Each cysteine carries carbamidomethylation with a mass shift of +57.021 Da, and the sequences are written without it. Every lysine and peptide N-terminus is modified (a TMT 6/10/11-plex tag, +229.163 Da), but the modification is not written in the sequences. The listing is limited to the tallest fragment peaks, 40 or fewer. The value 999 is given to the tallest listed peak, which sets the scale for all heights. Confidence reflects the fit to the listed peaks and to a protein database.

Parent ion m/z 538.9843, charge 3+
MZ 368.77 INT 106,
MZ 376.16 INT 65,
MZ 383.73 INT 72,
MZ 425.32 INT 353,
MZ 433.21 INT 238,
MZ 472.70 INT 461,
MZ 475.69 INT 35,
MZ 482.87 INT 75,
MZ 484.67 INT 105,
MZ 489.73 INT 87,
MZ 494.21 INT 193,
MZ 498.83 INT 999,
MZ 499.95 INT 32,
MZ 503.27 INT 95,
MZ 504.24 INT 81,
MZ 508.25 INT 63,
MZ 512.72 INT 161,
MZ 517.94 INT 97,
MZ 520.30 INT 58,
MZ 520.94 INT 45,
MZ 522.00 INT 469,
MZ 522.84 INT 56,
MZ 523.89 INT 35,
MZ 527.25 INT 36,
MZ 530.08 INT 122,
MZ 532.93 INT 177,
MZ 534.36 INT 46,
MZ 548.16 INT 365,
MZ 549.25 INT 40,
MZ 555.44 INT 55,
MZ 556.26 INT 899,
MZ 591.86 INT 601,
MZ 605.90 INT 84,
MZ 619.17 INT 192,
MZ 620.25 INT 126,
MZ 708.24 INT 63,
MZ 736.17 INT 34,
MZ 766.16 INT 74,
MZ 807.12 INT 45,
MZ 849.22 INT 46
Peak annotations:
- y1+ +K, 376.16
- y2+ +G, 433.21
- y3+ +D, 548.16
- y4+ +A, 619.17
- y5+ +F, 766.16
- y5++, 383.73
- y7++ +AL, 475.69
- b5+, 736.17
- b5++, 368.77
- b6++ +L, 425.32
- b7++ +F, 498.83
- b9++ +AD, 591.86
- y3-H2O+, 530.08
- b7-H2O++, 489.73
- y3+ 13C, 549.25
Assignment: HANIALFADGK
Posterior probability: 99%
Modifications: only the fixed ones
Molecular formula: C68[13C]8H121N17[15N]2O19
Precursor error: +1.0 ppm
Bonds covered: 7 of 10
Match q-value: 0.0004
From protein: Semaphorin-6A (Sema6a, O35464)
Protein's organism: Mus musculus
Measured neutral mass: 1613.931 Da

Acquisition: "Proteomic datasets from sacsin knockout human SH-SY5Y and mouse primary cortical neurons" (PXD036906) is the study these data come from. Organism of origin: Mus musculus. The proteins had been digested by trypsin. The technique used to fragment the peptides was CID. MS2 resolution: low (0.5 m/z tolerance).